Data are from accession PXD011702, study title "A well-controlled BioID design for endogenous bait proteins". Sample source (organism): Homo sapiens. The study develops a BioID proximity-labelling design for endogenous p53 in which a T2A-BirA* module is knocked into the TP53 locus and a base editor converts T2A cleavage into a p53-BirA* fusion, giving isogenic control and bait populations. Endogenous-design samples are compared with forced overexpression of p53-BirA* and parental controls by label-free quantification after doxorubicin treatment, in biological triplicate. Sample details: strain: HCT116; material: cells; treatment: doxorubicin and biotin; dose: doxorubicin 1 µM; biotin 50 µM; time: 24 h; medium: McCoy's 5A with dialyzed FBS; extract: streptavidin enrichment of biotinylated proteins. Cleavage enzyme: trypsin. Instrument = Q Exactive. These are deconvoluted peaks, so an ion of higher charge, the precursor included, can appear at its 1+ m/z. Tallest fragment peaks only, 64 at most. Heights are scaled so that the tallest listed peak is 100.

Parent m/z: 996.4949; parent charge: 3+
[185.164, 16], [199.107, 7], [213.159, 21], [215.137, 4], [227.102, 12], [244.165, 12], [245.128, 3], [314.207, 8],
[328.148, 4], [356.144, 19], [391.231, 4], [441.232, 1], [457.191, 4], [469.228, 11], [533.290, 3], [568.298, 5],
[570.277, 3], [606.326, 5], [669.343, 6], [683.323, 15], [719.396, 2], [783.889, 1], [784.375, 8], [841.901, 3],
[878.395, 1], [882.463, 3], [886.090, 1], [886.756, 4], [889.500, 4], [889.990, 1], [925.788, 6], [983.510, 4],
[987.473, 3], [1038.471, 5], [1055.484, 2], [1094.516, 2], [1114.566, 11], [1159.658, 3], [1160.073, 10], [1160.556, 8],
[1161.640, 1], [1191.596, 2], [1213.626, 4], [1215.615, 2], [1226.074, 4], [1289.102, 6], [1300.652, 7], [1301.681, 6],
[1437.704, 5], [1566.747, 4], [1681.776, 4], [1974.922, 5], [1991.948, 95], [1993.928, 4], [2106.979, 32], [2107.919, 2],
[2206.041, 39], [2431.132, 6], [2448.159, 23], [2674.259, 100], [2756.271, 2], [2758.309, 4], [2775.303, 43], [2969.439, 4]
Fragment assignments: 2674.259 is y23, 1991.948 is y17, 2775.303 is y24, 2206.041 is y19, 2106.979 is y18, 2448.159 is y21, 213.159 is b2, 356.144 is internal PEE, 185.164 is a2, 683.323 is internal PEEIVD, 227.102 is internal PE, 244.165 is y2, 469.228 is internal PEEI, 1114.566 is y9, 1160.073 is y20 2+, 314.207 is b3, 199.107 is internal TP, 1300.652 is y11, 2431.132 is y21-NH3, 669.343 is b6, 1289.102 is y22 2+, 1437.704 is y12, 1974.922 is y17-NH3, 606.326 is y5, 568.298 is internal PEEIV, 1213.626 is y10, 391.231 is y3, 457.191 is internal TPEE, 1681.776 is y14, 2758.309 is y24-NH3, 983.510 is y8, 1566.747 is y13, 215.137 is internal IT, 1226.074 is b22-H2O 2+, 328.148 is internal TPE, 245.128 is internal FP, 987.473 is y17-H2O 2+, 882.463 is y7, 1191.596 is b21 2+, 1094.516 is y19-H2O 2+, 719.396 is y6, 441.232 is internal ITPE, 783.889 is y13 2+
Shortlist:
1. VITPEEIVDPNVDEHSVMTYLSQFPK 0.99
Formula: C134H207N31O44S | Theoretical neutral mass: 2986.4634 Da | Error: -0.2 ppm | Matched intensity: 89% | Cleavages seen: 20 of 25 | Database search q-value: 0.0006 | Protein match: Filamin-A (FLNA, P21333) | Species: Homo sapiens